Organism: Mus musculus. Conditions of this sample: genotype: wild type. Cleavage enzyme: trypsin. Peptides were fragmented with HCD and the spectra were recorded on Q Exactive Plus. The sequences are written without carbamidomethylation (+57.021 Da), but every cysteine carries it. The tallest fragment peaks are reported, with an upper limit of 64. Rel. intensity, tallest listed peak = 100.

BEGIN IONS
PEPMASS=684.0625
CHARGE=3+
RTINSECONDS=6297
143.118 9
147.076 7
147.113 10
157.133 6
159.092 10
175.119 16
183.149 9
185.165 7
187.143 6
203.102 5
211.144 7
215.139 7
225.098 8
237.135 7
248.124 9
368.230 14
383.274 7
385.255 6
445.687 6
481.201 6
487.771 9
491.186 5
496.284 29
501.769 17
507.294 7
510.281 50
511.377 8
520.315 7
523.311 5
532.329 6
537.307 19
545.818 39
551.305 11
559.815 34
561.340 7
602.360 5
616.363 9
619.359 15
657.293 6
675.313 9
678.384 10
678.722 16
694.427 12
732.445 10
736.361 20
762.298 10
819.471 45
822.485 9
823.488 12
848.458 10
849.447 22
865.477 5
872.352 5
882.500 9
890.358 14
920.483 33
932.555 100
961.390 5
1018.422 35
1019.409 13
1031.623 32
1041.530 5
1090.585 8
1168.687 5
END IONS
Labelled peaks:
175.119 y(1)
385.255 y(3)
532.329 y(4)
619.359 y(5)
732.445 y(6)
819.471 y(7)
932.555 y(8)
1031.623 y(9)
1168.687 y(10)
383.274 b(3)
511.377 b(4)
882.500 b(7)
510.281 b(8)++
559.815 b(9)++
616.363 b(10)++
368.230 y(3)-NH3
865.477 b(7)-NH3
501.769 b(8)-NH3++
551.305 b(9)-NH3++
678.384 p-NH3+++
183.149 int PI-CO
211.144 int PI
237.135 int HV
678.722 p-NH3+++ M+1
Candidates: {"RIIKPCNHVLSLSFPIR": "firm"}
Elemental formula: C93H156N28O22S | Theoretical neutral mass: 2049.1670 Da | Share of listed intensity explained: 49% | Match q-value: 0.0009 | Order not fixed by the main ion series: R1-I3, P5-N7, P15-I16